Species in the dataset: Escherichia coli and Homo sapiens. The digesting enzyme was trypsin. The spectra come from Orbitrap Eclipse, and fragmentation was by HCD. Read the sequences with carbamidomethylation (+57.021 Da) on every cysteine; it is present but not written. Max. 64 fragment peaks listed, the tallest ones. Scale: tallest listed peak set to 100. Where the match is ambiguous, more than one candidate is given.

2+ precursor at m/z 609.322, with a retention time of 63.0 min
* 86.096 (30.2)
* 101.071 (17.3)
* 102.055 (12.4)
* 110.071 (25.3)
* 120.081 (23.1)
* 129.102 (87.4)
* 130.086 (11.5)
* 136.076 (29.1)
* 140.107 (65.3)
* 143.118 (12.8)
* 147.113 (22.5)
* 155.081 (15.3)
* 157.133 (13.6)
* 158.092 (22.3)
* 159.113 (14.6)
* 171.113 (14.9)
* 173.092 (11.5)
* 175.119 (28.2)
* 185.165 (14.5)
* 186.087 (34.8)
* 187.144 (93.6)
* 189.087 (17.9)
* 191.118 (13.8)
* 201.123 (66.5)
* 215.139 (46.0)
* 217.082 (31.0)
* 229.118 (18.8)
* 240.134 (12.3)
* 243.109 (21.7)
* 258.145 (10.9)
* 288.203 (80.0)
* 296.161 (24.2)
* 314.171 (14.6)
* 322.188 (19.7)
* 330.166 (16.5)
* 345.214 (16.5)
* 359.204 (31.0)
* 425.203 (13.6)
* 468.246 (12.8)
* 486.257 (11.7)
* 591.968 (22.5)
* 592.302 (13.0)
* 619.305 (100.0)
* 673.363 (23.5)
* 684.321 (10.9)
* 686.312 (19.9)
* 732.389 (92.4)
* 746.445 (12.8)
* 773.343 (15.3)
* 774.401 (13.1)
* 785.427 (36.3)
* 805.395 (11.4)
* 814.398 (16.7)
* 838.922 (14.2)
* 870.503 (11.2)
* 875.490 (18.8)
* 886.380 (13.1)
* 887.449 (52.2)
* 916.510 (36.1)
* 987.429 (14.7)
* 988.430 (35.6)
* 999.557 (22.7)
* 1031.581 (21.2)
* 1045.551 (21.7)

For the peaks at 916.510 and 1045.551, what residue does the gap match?
Gap of 129.041 observed, consistent with residue mass 129.043 for glutamate (E).

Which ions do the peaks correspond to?
- 175.119: y1
- 288.203: y2
- 619.305: y5
- 732.389: y6
- 916.510: y7
- 1045.551: y8
- 173.092: b2
- 486.257: b4
- 158.092: y1-NH3
- 155.081: b2-H2O
- 468.246: b4-H2O
- 330.166: internal-ISE
- 86.096: imm(L/I)
- 102.055: imm(E)

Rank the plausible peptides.
ATEK[Propionyl]ISEDLR
How sure: good, 90%

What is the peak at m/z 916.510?
At m/z 916.510: y7, corresponding to the last 7 residues (KISEDLR), charge 1+.

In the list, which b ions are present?
b2 and b4.

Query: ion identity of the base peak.
You are looking at y5 at m/z 619.305, which corresponds to the last 5 residues (SEDLR), charge 1+.